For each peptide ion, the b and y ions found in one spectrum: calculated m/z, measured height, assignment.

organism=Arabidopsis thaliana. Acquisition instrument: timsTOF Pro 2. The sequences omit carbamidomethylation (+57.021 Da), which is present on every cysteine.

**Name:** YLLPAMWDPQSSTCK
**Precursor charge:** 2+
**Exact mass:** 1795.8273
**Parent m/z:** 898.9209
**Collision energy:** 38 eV
Peak m/z	RelativeIntensity	assignment
277.155	85	b2
807.367	82	y7
922.393	100	y8
1108.473	36	y9
1407.603	67	y12
//

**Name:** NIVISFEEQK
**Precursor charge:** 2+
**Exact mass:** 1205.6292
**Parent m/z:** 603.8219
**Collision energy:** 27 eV
Peak m/z	RelativeIntensity	assignment
327.203	100	b3
533.257	47	y4
680.325	70	y5
767.357	66	y6
880.441	48	y7
932.472	29	b8
979.509	67	y8
//

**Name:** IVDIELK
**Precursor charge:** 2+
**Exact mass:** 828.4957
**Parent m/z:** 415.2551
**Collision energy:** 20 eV
Peak m/z	RelativeIntensity	assignment
328.187	30	b3
389.239	53	y3
502.324	50	y4
617.350	100	y5
716.419	99	y6
//

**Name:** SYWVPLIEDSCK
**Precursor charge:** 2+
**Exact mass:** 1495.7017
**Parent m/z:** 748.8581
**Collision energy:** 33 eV
Peak m/z	RelativeIntensity	assignment
307.143	54	y2
437.182	75	b3
509.202	67	y4
536.250	71	b4
638.245	100	y5
751.329	49	y6
961.466	70	y8
1060.534	50	y9
1246.614	49	y10
//